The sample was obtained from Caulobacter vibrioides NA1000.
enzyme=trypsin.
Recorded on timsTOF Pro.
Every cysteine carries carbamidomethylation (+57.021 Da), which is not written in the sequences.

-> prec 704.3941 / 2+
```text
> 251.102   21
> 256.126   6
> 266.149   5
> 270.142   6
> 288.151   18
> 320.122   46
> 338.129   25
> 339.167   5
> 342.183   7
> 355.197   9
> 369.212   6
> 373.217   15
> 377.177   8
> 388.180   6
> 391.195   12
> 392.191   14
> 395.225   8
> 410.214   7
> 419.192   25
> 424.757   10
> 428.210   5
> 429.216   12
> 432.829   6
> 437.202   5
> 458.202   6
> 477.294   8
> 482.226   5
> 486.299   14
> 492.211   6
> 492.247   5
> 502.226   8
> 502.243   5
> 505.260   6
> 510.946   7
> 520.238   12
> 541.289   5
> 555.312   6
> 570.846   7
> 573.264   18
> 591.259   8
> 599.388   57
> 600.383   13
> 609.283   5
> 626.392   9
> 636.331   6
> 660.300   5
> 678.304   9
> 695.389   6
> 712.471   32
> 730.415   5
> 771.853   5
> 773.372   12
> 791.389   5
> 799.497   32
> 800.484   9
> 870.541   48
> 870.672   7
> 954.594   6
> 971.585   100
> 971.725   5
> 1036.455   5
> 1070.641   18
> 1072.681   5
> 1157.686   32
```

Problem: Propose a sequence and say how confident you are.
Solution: {"SYSVTASLIITPR": "99%"}

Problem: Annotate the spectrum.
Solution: 251.102 is b2, 320.122 is b3-H2O, 338.129 is b3, 373.217 is y3, 419.192 is b4-H2O, 437.202 is b4, 477.294 is y9-H2O(2+), 486.299 is y4, 520.238 is b5-H2O, 570.846 is y11-NH3(2+), 599.388 is y5, 609.283 is b6, 678.304 is b7-H2O, 695.389 is p-H2O(2+), 712.471 is y6, 791.389 is b8-H2O, 799.497 is y7, 870.541 is y8, 971.585 is y9, 1070.641 is y10, 1157.686 is y11